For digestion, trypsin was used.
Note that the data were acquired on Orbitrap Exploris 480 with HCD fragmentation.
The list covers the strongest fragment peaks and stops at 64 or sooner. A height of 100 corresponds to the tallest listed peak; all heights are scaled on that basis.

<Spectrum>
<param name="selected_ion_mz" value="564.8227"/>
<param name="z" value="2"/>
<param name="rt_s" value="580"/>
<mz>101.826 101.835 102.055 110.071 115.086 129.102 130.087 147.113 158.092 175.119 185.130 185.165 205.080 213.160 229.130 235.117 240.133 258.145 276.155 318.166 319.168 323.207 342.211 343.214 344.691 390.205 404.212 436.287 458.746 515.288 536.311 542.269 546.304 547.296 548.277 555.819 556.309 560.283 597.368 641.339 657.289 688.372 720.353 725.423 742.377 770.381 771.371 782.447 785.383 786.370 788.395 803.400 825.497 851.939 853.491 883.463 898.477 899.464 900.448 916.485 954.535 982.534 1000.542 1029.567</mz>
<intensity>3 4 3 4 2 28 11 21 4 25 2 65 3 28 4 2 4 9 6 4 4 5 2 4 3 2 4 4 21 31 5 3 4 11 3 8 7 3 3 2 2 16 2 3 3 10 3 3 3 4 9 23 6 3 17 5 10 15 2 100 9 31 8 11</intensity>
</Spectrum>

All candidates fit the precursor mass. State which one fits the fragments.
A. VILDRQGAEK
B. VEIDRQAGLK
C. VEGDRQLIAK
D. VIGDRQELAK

VILDRQGAEK, option A. The number of matched b and y ions is 16 for A, 4 for B, 4 for C and 7 for D.

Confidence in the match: very high
Annotation: [(102.06, "imm E"), (129.10, "y1-H2O"), (130.09, "y1-NH3"), (147.11, "y1"), (185.17, "a2"), (213.16, "b2"), (258.15, "y2-H2O"), (276.16, "y2"), (344.69, "y6++"), (404.21, "y4"), (458.75, "y8++"), (515.29, "y9++"), (555.82, "prec-H2O++"), (556.31, "prec-NH3++"), (597.37, "b5"), (688.37, "y6"), (725.42, "b6"), (782.45, "b7"), (785.38, "y7-H2O"), (786.37, "y7-NH3"), (803.40, "y7"), (825.50, "a8"), (853.49, "b8"), (898.48, "y8-H2O"), (899.46, "y8-NH3"), (916.49, "y8"), (954.54, "a9"), (982.53, "b9"), (1029.57, "y9")]